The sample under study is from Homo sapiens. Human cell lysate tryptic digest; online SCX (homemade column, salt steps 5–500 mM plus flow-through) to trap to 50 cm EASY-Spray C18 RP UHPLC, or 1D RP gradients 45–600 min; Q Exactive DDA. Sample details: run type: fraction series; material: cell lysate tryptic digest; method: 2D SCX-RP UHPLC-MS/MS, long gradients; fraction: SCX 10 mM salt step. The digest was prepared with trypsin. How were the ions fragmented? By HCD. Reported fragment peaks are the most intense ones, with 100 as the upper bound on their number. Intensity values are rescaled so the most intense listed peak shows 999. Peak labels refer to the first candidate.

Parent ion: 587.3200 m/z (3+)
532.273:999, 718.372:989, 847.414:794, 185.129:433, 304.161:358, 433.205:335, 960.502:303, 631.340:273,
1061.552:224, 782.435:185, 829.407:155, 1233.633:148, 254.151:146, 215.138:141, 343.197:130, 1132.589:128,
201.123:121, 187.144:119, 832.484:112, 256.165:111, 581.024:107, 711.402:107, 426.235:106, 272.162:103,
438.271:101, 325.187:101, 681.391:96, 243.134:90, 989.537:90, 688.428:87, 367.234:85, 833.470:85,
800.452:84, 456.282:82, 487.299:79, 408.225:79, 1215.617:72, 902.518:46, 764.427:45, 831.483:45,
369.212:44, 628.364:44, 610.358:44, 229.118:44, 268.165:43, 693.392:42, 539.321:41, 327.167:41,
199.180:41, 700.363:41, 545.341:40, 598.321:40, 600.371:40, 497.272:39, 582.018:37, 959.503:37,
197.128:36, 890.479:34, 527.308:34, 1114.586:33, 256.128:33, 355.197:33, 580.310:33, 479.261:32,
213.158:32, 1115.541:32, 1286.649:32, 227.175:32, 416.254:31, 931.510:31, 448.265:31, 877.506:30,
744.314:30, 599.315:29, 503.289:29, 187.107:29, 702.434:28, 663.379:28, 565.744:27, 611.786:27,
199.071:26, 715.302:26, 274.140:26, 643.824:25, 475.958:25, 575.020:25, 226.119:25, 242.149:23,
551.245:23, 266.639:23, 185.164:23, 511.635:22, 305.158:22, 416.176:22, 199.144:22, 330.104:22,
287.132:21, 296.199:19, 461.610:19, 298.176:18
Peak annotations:
mz,ion
304.161,y2+ +ER
433.205,y3+ +Q[+0.9840]
532.273,y4+ +V
266.639,y4++
631.340,y5+ +V
718.372,y6+ +S
847.414,y7+ +E
960.502,y8+ +L
1061.552,y9+ +T
1132.589,y10+ +A
1233.633,y11+ +T
185.129,b2+ +AL
256.165,b3+ +A
343.197,b4+ +S
456.282,b5+ +L
628.364,b7+ +AT
800.452,b9+ +AT
287.132,y2-NH3+
416.176,y3-NH3+
700.363,y6-H2O+
829.407,y7-H2O+
1114.586,y10-H2O+
1215.617,y11-H2O+
1286.649,y12-H2O+
325.187,b4-H2O+
438.271,b5-H2O+
610.358,b7-H2O+
681.391,b8-H2O+
782.435,b9-H2O+
600.371,a7+
187.107,internal SV
187.144,internal TL-CO
197.128,internal TL-H2O
199.144,internal VV
201.123,internal SL
215.138,internal TL
229.118,internal VQ[+0.9840]
243.134,internal LE
254.151,internal LAS-H2O
256.128,internal TAT-H2O
272.162,internal LAS
274.140,internal TAT
Hits:
1. ALASLATATLESVVQ[+0.9840]ER (0.99)
Formula: C75H130N20O28; Precursor mass error: +1.0 ppm; Explained intensity: 75%; Bond coverage: 14 of 16; From protein: DNA-directed RNA polymerase III subunit RPC3 (POLR3C, Q9BUI4); Location: 341-357; Organism: Homo sapiens; Order taken from the database: A1-L2, E16-R17